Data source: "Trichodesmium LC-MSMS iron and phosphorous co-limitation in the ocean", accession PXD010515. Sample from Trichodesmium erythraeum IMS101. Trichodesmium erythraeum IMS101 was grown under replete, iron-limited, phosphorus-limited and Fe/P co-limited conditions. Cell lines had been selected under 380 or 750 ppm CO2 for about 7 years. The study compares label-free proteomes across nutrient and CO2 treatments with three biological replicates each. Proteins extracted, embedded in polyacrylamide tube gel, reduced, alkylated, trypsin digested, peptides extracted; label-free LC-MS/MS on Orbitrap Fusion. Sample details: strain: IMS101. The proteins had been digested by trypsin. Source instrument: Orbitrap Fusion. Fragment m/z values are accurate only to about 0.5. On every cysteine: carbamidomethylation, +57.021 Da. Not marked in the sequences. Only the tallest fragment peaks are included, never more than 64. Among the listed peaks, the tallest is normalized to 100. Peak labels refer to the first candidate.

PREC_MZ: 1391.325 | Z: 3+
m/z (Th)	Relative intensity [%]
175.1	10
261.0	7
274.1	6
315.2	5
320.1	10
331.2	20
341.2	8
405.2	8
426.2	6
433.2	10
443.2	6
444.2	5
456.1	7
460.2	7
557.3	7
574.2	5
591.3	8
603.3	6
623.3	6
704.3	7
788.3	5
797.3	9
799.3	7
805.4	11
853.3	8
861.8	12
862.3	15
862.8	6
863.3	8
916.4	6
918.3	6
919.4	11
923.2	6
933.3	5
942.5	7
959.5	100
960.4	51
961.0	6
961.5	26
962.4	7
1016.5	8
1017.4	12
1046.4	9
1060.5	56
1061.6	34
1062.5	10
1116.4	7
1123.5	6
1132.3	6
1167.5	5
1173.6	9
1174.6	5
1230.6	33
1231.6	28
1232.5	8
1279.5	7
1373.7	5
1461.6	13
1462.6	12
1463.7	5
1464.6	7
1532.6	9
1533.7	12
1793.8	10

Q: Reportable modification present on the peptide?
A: Yes, the following: oxidation on M2.

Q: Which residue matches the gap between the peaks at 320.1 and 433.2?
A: Gap 113.1: leucine or isoleucine (L/I), residue mass 113.1.

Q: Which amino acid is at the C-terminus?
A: Arginine [R].

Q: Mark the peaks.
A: 175.1 [y1 +R]; 274.1 [y2 +V]; 331.2 [y3 +G]; 460.2 [y4 +E]; 591.3 [y5 +M]; 704.3 [y6 +L]; 805.4 [y7 +T]; 959.5 [y9 +PG]; 1060.5 [y10 +T]; 1173.6 [y11 +I]; 1230.6 [y12 +G]; 1461.6 [y14 +AC]; 1532.6 [y15 +A]; 320.1 [b3 +DM[Oxidation]G]; 433.2 [b4 +I]; 1116.4 [b10]; 1279.5 [b11 +Y]; 1464.6 [b13 +NA]; 797.3 [b14(2+) +E]; 861.8 [b15(2+) +E]; 918.3 [b16(2+) +L]; 443.2 [y4-NH3]; 574.2 [y5-NH3]; 942.5 [y9-NH3]; 1373.7 [y13-NH3]; 405.2 [a4]; 960.4 [y9 isotope]; 1174.6 [y11 isotope]; 1231.6 [y12 isotope]; 1462.6 [y14 isotope]

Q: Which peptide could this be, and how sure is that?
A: DM[Oxidation]GIEDPDKVYNAEELASGETVLFAACGITPGTLMEGVR (0.99)

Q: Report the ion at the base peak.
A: The ion y9 accounts for m/z 959.5: the last 9 residues (PGTLMEGVR), charge 1+.

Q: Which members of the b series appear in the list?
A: b3, b4, b10, b11, b13, b14, b15 and b16.